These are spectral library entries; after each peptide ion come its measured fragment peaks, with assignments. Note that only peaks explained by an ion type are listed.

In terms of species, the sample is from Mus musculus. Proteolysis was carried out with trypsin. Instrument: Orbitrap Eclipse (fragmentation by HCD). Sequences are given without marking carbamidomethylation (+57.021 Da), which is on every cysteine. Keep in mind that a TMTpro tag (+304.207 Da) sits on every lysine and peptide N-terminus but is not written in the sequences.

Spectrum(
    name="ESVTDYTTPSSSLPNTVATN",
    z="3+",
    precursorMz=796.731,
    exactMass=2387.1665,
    MZ=np.array([136.076, 185.092, 212.103, 217.082, 234.109, 287.136, 295.140, 305.215, 313.151, 412.219, 434.257, 472.241, 483.257, 521.289, 592.363, 620.358, 716.358, 721.405, 836.433, 971.502, 999.497, 1082.533, 1100.544, 1183.581, 1201.591]),
    int=np.array([0.405, 0.213, 0.170, 0.135, 0.223, 0.076, 0.221, 0.083, 0.217, 0.127, 0.209, 0.062, 0.073, 0.284, 0.088, 0.365, 0.099, 0.187, 1.000, 0.088, 0.332, 0.166, 0.165, 0.112, 0.192]),
    ion=["imm Y", "int PS", "int PN", "y2-NH3", "y2", "y3-H2O", "int PNT-H2O", "tag ion", "int PNT", "int SLPN", "b1", "int PSSSL", "int PNTVA", "b2", "a3", "b3", "y7", "b4", "b5", "a6", "b6", "b7-H2O", "b7", "b8-H2O", "b8"]
)
Assignment confidence: 0.99

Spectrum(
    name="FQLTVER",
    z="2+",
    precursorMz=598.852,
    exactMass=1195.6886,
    MZ=np.array([158.093, 175.119, 287.136, 304.162, 305.215, 403.231, 424.289, 452.284, 504.278, 580.342, 617.363, 665.432, 693.427, 745.422, 776.464, 794.474, 875.532, 893.542, 1022.580]),
    int=np.array([0.109, 1.000, 0.139, 0.106, 0.098, 0.107, 0.104, 0.373, 0.114, 0.632, 0.162, 0.100, 0.400, 0.221, 0.257, 0.447, 0.093, 0.136, 0.125]),
    ion=["y1-NH3", "y1", "y2-NH3", "y2", "tag ion", "y3", "a1", "b1", "y4", "b2", "y5", "a3", "b3", "y6", "b4-H2O", "b4", "b5-H2O", "b5", "b6"]
)
Assignment confidence: 0.99

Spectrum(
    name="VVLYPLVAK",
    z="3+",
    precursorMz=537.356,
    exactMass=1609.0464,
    MZ=np.array([136.076, 183.149, 211.144, 305.214, 376.289, 404.283, 451.320, 503.351, 522.357, 588.439, 616.435, 621.425, 734.509, 751.504, 779.498, 831.561]),
    int=np.array([0.537, 0.241, 0.293, 0.137, 0.072, 0.243, 0.654, 0.469, 0.831, 0.041, 1.000, 0.494, 0.146, 0.126, 0.709, 0.101]),
    ion=["imm Y", "int PL-CO", "int PL", "tag ion", "a1", "b1", "y1", "b2", "y2", "a3", "b3", "y3", "y4", "a4", "b4", "y5"]
)
Assignment confidence: 0.99

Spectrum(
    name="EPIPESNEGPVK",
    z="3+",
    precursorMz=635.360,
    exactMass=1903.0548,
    MZ=np.array([155.082, 199.108, 227.103, 296.125, 305.215, 314.135, 324.225, 406.263, 428.178, 434.257, 451.320, 531.310, 550.389, 557.221, 616.400, 644.395, 647.442, 704.463, 833.506, 870.489]),
    int=np.array([0.068, 0.095, 0.151, 0.053, 0.111, 0.074, 0.114, 0.041, 0.062, 0.486, 0.686, 0.231, 0.193, 0.077, 0.363, 1.000, 0.328, 0.363, 0.042, 0.104]),
    ion=["int GP", "int PE-CO", "int PE", "int PES-H2O", "tag ion", "int PES", "y3++", "a1", "int PESN", "b1", "y1", "b2", "y2", "int PESNE", "a3", "b3", "y3", "y4", "y5", "b5"]
)
Assignment confidence: 0.99